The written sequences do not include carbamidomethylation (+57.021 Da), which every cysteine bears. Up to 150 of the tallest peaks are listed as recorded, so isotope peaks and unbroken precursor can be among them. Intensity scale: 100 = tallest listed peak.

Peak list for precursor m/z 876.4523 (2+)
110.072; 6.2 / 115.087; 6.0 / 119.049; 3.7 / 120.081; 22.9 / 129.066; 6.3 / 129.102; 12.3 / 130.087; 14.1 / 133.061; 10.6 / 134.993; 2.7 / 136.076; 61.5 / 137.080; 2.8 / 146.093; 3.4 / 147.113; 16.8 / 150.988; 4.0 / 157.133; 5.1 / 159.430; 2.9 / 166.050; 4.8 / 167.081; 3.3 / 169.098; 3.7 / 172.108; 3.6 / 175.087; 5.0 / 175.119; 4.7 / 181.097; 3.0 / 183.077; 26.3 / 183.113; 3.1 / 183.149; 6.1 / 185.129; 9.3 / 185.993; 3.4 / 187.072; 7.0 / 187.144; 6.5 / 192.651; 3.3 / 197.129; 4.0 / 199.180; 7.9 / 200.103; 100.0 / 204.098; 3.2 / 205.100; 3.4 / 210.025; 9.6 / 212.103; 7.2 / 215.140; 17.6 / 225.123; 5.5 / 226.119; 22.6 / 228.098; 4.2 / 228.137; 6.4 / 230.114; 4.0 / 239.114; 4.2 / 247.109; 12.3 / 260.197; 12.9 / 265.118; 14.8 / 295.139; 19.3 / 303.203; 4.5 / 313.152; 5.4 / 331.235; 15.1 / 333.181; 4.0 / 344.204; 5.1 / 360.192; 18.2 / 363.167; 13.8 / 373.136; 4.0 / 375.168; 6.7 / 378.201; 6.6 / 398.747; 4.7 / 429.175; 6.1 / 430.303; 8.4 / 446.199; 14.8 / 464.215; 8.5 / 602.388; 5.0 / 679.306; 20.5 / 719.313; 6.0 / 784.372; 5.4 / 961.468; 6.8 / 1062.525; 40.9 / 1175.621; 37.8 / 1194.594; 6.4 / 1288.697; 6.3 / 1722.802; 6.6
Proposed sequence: AQYTLLTDDETAVALK (0.99)
Modified residues: none
Molecular formula: C77H126N18O28
Matched intensity: 62%
Bond coverage: 10 of 15
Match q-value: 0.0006
Species: Synechococcus elongatus
Annotation: y1 (147.11) | y2 (260.20) | y3 (331.24) | y4 (430.30) | y6 (602.39) | y10 (1062.53) | y11 (1175.62) | y12 (1288.70) | b2 (200.10) | b3 (363.17) | b4 (464.22) | y1-H2O (129.10) | y1-NH3 (130.09) | b2-NH3 (183.08) | b4-H2O (446.20) | a2 (172.11) | internal-AL-CO (157.13) | internal-AL (185.13) | internal-TL-CO (187.14) | internal-TL-H2O (197.13) | internal-TL (215.14) | internal-YT-H2O (247.11) | internal-YT (265.12) | internal-YTL-H2O (360.19) | internal-YTL (378.20) | Imm-Y (136.08) | Imm-Y M+1 (137.08)

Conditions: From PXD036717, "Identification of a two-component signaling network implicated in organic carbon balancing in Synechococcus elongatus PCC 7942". The sample was taken from Synechococcus elongatus PCC 7942 = FACHB-805. Recorded for this sample: strain: PCC 7942; material: cells; genotype: sucrose export strain (CscB-SPS); extract: streptavidin-enriched biotinylated proteins; comparison: RpaA-APEX2 bait versus parent strain without fusion. Enzyme used for proteolysis: trypsin. Mass spectrometer: Q Exactive. The software merged each recognised isotope cluster into one peak at charge 1.